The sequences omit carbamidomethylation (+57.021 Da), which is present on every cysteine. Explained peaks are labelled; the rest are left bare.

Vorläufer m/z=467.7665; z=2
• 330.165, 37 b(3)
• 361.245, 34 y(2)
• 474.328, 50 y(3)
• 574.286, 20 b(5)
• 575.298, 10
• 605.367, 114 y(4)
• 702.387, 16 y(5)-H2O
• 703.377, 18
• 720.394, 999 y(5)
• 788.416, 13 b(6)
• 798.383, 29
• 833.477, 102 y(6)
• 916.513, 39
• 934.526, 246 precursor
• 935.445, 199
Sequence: TLDMIK[+86.0368]K [0.90]
Modified residues: hydroxyisobutyrylation on K6 | Elemental formula: C41H75N9O13S | Share of listed intensity explained: 85% | Bonds covered: 6 of 6 | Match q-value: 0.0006 | Protein: Endoplasmin (Hsp90b1, P08113) | Location: 468-474 | Species: Mus musculus | Order taken from the database: none

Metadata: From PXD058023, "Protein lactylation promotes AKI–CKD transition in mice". Sample from Mus musculus. Experimental condition: material: kidney. The peptides come from proteins digested with trypsin. Acquisition was done on timsTOF Pro. Fragment m/z values are singly charged equivalents where a charge could be assigned, and as recorded otherwise.